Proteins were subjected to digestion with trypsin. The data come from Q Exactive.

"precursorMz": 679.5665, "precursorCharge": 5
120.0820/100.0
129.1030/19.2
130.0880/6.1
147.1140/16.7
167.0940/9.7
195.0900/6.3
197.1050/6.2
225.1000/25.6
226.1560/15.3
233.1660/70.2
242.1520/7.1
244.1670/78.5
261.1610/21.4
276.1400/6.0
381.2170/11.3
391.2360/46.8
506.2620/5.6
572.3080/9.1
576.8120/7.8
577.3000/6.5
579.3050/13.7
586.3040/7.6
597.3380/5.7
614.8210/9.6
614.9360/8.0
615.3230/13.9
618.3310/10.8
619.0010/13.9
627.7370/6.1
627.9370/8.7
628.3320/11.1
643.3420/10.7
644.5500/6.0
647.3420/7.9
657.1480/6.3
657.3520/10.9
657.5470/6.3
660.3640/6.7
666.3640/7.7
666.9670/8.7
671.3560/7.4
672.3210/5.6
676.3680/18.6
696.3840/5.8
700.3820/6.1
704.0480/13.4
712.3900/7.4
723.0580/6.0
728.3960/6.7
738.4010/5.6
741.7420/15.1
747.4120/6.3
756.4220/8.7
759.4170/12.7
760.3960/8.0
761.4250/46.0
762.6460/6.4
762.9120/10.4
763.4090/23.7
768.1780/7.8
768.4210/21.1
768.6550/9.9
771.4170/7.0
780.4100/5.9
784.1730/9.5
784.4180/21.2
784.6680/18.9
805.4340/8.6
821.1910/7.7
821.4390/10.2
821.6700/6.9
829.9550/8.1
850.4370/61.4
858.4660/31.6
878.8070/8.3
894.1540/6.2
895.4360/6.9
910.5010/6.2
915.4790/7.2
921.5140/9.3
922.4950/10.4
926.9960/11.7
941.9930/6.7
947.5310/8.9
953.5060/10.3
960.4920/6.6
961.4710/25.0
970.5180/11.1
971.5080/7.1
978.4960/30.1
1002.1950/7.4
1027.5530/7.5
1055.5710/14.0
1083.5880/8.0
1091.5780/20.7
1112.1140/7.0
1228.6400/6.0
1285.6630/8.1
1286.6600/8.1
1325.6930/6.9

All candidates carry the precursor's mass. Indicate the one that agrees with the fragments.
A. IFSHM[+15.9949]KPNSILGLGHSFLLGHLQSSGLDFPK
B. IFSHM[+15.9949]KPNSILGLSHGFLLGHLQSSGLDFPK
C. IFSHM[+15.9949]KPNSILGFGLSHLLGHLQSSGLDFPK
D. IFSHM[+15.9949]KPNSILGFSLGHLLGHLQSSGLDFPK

IFSHM[+15.9949]KPNSILGLSHGFLLGHLQSSGLDFPK, choice B. Matched b and y fragment ions: 32 for A, 36 for B, 32 for C and 30 for D.

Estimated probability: 0.99
Fragment ions:
147.1140 y1
244.1670 y2
391.2360 y3
506.2620 y4
676.3680 y6
763.4090 y7
850.4370 y8
978.4960 y9
1091.5780 y10
1228.6400 y11
614.8210 y11^2
1285.6630 y12
643.3420 y12^2
756.4220 y14^2
829.9550 y15^2
858.4660 y16^2
926.9960 y17^2
618.3310 y17^3
970.5180 y18^2
647.3420 y18^3
1055.5710 y20^2
704.0480 y20^3
1112.1140 y21^2
741.7420 y21^3
878.8070 y25^3
921.5140 y26^3
261.1610 b2
760.3960 b6
586.3040 b10^2
671.3560 b12^2
771.4170 b14^2
579.3050 b16^3
941.9930 b17^2
628.3320 b17^3
1083.5880 b20^2
768.4210 b21^3
129.1030 y1-H2O
130.0880 y1-NH3
226.1560 y2-H2O
960.4920 y9-H2O
961.4710 y9-NH3
747.4120 y14-H2O^2
821.4390 y15-NH3^2
696.3840 b6-CH4SO
577.3000 b10-H2O^2
762.9120 b14-NH3^2
233.1660 a2
167.0940 int(HG-CO)
195.0900 int(HG)
197.1050 int(SH-CO)
225.1000 int(SH)
242.1520 int(LQ)
276.1400 int(M[+15.9949]K)
120.0820 immonium F
615.3230 y11^2 isotope
1286.6600 y12 isotope